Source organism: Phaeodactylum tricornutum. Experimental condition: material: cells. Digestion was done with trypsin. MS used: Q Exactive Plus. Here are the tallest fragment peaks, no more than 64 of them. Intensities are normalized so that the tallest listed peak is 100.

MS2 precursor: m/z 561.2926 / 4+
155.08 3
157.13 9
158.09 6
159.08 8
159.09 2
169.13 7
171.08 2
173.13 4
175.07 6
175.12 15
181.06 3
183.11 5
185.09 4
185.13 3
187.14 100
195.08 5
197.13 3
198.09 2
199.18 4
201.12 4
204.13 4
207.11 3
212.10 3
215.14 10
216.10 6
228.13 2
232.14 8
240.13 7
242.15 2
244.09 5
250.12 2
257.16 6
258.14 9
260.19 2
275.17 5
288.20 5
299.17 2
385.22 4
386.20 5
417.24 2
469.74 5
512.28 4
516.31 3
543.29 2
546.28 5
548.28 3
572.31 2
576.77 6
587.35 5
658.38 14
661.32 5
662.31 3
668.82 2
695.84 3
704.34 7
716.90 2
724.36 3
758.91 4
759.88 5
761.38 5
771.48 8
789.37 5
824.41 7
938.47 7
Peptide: (+57.02)-TISSSQMETIQAHIAALQQK
Estimated probability: 15%
Close rivals: TISSSQMETIQAH(+57.02)IAALQQK 10%; TISSSQME(+57.02)TIQAHIAALQQK 5%
The fragments leave the site open.
Assignments, assuming the first:
155.08 3 none
157.13 9 none
158.09 6 none
159.08 8 b1
159.09 2 none
169.13 7 none
171.08 2 none
173.13 4 none
175.07 6 none
175.12 15 none
181.06 3 none
183.11 5 none
185.09 4 none
185.13 3 none
187.14 100 none
195.08 5 none
197.13 3 none
198.09 2 none
199.18 4 none
201.12 4 none
204.13 4 none
207.11 3 none
212.10 3 none
215.14 10 none
216.10 6 none
228.13 2 none
232.14 8 none
240.13 7 none
242.15 2 none
244.09 5 none
250.12 2 none
257.16 6 y2-18
258.14 9 y2-17
260.19 2 none
275.17 5 y2
288.20 5 none
299.17 2 none
385.22 4 y3-18
386.20 5 y3-17
417.24 2 none
469.74 5 none
512.28 4 none
516.31 3 y4
543.29 2 none
546.28 5 none
548.28 3 none
572.31 2 none
576.77 6 none
587.35 5 y5
658.38 14 y6
661.32 5 b6
662.31 3 none
668.82 2 none
695.84 3 none
704.34 7 none
716.90 2 y13-18^2+
724.36 3 none
758.91 4 none
759.88 5 none
761.38 5 none
771.48 8 none
789.37 5 none
824.41 7 none
938.47 7 none